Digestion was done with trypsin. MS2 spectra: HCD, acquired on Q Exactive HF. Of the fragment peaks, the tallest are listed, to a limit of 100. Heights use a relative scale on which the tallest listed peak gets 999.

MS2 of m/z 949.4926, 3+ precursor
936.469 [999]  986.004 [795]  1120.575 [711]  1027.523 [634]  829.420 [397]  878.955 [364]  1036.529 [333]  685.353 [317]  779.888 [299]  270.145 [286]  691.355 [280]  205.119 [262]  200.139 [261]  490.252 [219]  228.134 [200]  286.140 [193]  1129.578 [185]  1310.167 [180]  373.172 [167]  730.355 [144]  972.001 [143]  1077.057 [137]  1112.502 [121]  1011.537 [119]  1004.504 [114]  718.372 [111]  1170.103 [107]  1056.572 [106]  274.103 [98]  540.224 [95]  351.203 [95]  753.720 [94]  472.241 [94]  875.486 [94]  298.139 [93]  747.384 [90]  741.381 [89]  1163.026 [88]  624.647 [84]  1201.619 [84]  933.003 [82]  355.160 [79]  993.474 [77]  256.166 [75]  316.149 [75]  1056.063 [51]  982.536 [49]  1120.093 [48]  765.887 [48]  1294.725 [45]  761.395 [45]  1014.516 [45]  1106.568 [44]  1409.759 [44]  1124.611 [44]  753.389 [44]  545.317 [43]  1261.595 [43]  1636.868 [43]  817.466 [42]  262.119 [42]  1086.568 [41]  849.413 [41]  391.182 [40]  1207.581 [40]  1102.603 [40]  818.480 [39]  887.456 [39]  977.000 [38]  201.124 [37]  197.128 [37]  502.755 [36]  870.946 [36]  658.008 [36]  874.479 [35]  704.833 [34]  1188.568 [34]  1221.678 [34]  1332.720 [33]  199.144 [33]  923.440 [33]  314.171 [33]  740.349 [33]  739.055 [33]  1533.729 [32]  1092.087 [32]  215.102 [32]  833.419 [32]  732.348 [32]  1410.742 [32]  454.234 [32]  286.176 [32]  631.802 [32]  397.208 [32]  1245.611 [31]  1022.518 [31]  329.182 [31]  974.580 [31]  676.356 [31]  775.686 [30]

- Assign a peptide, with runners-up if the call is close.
  1) MVGDHPVSVALHTDVVVDVTVSVVGESV (99%)

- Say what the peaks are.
  y2 +SV 205.119, y4 +GE 391.182, y5 +V 490.252, y7 +SV 676.356, y17(2+) 870.946, y21(2+) 1056.063, b5 540.224, b10 993.474, b11 +L 1106.568, b14(2+) +HTD 730.355, b15(2+) +V 779.888, b16(2+) +V 829.420, b17(2+) +V 878.955, b18(2+) +D 936.469, b19(2+) +V 986.004, b20(2+) +T 1036.529, b22(2+) +VS 1129.578, y3-H2O 316.149, y4-H2O 373.172, y5-H2O 472.241, b19-H2O(2+) 977.000, b20-H2O(2+) 1027.523, b21-H2O(2+) 1077.057, b22-H2O(2+) 1120.575, b23-H2O(2+) 1170.103, PV internal 197.128, VV internal 199.144, VT internal 201.124, DV internal 215.102, VVG internal 256.166, GES internal 274.103, VGE internal 286.140, VSV internal 286.176, DVV internal 314.171, y21(2+) 13C 1056.572

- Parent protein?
  Large ribosomal subunit protein bL9 (rplI, Q0K9E8), residues 123 to 150.